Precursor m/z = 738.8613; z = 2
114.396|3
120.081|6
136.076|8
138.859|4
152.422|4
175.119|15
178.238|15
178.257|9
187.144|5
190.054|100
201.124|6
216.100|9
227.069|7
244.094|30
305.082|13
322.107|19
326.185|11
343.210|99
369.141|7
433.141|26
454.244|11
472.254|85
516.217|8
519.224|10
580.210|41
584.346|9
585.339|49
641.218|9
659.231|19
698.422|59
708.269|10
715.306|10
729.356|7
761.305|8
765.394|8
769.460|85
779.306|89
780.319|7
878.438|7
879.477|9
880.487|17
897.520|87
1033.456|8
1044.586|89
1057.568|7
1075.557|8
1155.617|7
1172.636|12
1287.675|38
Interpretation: [+42.0106]-M[+15.9949]DQFQALIEPAR [confident, 99%]
PTMs: acetylation on the N-terminus and oxidation on M1
Molecular formula: C64H101N17O21S
Matched intensity: 83%
Cleavages seen: 10 of 11
From protein: Protein transport protein Sec61 subunit gamma (sec-61.G, Q19967)
Location: 1-12
Organism: Caenorhabditis elegans
Measured neutral mass: 1475.708 Da
Assigned peaks:
m/z 120.081: imm F
m/z 175.119: y1
m/z 190.054: b1
m/z 216.100: int. DQ-CO
m/z 244.094: int. DQ
m/z 305.082: b2
m/z 326.185: y3-NH3
m/z 343.210: y3
m/z 369.141: b3-CH4SO
m/z 433.141: b3
m/z 454.244: y4-H2O
m/z 472.254: y4
m/z 519.224: int. DQFQ
m/z 580.210: b4
m/z 585.339: y5
m/z 698.422: y6
m/z 708.269: b5
m/z 715.306: b6-CH4SO
m/z 769.460: y7
m/z 779.306: b6
m/z 880.487: y8-NH3
m/z 897.520: y8
m/z 1044.586: y9
m/z 1155.617: y10-NH3
m/z 1287.675: y11

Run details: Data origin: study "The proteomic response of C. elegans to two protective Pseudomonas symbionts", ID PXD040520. The sample is from Caenorhabditis elegans. Sample conditions: material: whole body; genotype: wild type; treatment: Escherichia coli OP50 (control); time: 12 h post L4 (young adult); medium: peptone-free medium plates. Digestion was done with trypsin. MS instrument: Orbitrap Fusion Lumos | fragmentation: HCD.